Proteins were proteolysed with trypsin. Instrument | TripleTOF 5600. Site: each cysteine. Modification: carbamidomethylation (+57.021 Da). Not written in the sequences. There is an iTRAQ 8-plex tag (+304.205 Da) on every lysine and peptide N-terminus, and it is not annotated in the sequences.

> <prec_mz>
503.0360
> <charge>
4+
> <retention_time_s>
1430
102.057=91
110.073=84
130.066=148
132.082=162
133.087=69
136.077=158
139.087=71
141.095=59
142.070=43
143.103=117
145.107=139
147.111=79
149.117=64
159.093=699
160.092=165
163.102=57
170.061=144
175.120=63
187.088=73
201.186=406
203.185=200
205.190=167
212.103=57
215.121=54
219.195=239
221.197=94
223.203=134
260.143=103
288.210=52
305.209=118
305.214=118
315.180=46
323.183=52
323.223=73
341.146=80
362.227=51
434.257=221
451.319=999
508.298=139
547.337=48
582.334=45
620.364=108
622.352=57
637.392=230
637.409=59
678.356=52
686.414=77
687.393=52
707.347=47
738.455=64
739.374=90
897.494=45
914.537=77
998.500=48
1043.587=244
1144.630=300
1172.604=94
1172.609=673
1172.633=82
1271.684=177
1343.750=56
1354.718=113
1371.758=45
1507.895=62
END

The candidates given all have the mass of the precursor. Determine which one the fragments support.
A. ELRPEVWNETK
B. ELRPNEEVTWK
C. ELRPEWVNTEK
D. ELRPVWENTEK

B
The b and y ions that match come to 3 for A, 9 for B, 3 for C and 3 for D.

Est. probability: 99%
Fragment assignments: W immonium = 159.09 | cleaved tag = 305.21 | internal PNE = 341.15 | b1 = 434.26 | y1 = 451.32 | b2 = 547.34 | y2-NH3 = 620.36 | y2 = 637.39 | b9-NH3^2+ = 678.36 | b3-NH3 = 686.41 | y3 = 738.46 | b5-NH3 = 897.49 | b5 = 914.54 | b6 = 1043.59 | a7 = 1144.63 | b7 = 1172.63 | b8 = 1271.68 | b9-H2O = 1354.72